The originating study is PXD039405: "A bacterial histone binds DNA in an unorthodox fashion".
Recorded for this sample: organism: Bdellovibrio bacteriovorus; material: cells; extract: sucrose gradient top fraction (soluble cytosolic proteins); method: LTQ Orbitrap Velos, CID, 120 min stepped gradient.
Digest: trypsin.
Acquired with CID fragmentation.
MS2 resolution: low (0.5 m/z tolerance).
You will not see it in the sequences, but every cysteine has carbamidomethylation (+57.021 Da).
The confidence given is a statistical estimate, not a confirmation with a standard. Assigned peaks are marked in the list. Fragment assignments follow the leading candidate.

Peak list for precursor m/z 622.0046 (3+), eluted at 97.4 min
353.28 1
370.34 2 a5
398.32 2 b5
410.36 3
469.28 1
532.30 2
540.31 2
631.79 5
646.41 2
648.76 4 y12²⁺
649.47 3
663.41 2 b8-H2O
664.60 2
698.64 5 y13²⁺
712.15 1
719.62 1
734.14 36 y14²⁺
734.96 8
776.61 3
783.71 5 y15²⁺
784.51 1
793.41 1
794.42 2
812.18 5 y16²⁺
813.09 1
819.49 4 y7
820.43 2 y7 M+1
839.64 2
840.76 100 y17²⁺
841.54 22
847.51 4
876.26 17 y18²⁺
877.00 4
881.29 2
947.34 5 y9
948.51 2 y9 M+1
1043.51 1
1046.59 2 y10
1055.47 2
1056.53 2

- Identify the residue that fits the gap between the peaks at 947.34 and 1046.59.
  Between the peaks lies a gap of 99.25, matching valine (V), for which the residue mass is 99.07.

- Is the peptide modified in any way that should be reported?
  None to report.

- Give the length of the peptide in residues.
  Number of residues: 19.

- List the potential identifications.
  LAGGVAVIHVGAPSEVEMK, 99%